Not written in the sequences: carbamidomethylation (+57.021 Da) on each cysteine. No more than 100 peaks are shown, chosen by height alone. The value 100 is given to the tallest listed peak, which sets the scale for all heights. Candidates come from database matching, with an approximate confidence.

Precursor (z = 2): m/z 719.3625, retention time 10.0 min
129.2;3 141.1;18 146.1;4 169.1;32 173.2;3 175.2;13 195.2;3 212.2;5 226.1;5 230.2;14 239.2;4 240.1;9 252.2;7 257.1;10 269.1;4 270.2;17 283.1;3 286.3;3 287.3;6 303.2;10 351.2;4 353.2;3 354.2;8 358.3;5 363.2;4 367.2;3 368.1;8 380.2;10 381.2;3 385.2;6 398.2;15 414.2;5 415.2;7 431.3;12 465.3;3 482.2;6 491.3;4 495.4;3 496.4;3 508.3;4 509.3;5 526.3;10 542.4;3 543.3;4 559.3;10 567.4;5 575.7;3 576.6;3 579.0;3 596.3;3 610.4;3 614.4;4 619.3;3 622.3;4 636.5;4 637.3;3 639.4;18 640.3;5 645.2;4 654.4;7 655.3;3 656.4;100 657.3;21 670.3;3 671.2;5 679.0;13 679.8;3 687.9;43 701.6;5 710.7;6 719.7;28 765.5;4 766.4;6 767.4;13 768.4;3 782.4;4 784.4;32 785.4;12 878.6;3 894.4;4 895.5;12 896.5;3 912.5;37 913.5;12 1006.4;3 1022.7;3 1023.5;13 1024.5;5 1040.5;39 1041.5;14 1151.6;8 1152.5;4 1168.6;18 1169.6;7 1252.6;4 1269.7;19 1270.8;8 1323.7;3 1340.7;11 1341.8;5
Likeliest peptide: ERQEQLMGYRK - 90%
Error: -6.2 ppm
Bond coverage: 5 of 10
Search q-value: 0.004
Observed mass: 1436.710 Da
Order taken from the database: E1-Q3, M7-Y9, R10-K11
Assignments: b2-NH3 at 269.1, y2 at 303.2, b3 at 414.2, b4-NH3 at 526.3, b4 at 543.3, b5 at 671.2, b6-H2O at 766.4, y6 or b6-NH3 at 767.4, b6 at 784.4, b6+i at 785.4, y7 at 895.5, y7+i at 896.5

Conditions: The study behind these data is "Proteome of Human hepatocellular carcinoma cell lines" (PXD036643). Organism of origin: Homo sapiens. Experimental condition: run type: fraction series; strain: HCCLM3; material: cultured cells; health: hepatocellular carcinoma; medium: DMEM with 10% fetal bovine serum; extract: whole-cell lysate tryptic peptides, high-pH reversed-phase fractionated; fraction: 1. Digestion enzyme: trypsin. Acquisition: HCD on Q Exactive HF. Low-resolution MS/MS; allow 0.5 m/z on fragment masses.